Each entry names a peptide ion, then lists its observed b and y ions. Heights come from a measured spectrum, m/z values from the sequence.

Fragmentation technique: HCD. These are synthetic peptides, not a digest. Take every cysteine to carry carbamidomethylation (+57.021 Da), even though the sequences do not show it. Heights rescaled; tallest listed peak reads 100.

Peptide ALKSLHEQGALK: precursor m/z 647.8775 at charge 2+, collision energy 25
147.113	16	y1
185.128	9	b2
260.197	14	y2
313.223	13	b3
388.255	10	y4
400.255	14	b4
491.769	9	y9^2
513.340	12	b5
516.314	12	y5
518.283	11	b10^2
555.817	100	y10^2
574.825	22	b11^2
612.359	20	y11^2
645.357	28	y6
650.398	18	b6
779.441	10	b7
782.416	51	y7
895.500	21	y8
907.500	8	b8
964.521	10	b9
982.532	83	y9
1035.558	16	b10
1110.627	19	y10
1148.642	20	b11

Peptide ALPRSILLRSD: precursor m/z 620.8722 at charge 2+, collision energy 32
221.077	25	y2
510.837	100	b9^2
528.812	100	y9^2
554.353	75	b10^2
751.482	50	b7
803.462	75	y7
864.567	50	b8

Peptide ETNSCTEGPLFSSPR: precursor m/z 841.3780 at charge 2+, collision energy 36
175.119	8	y1
231.098	8	b2
272.172	22	y2
345.140	3	b3
359.204	18	y3
432.173	4	b4
446.236	38	y4
593.304	30	y5
706.388	4	y6
803.441	39	y7
860.462	100	y8
989.505	41	y9
1090.553	46	y10
1250.583	22	y11
1337.615	15	y12
1451.658	4	y13